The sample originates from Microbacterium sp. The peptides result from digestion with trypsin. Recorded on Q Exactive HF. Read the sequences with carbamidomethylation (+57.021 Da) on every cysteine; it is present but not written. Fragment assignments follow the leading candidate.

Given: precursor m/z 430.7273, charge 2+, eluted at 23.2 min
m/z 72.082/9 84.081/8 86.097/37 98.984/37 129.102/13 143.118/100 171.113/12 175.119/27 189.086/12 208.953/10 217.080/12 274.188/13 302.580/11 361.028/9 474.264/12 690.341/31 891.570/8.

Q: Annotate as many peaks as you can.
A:
143.118  a(2)
86.097  imm. L/I
690.341  y(6)
175.119  y(1)
274.188  y(2)
189.086  int SE-CO
217.080  int SE
171.113  b(2)
474.264  y(4)
72.082  imm. V

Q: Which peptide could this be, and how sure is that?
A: GISEAEVR
Estimated confidence: almost certain, 98%

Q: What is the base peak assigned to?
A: The m/z 143.118 peak is a(2), meaning the first 2 residues (GI), charge 1+, minus CO.

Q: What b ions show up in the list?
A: b2.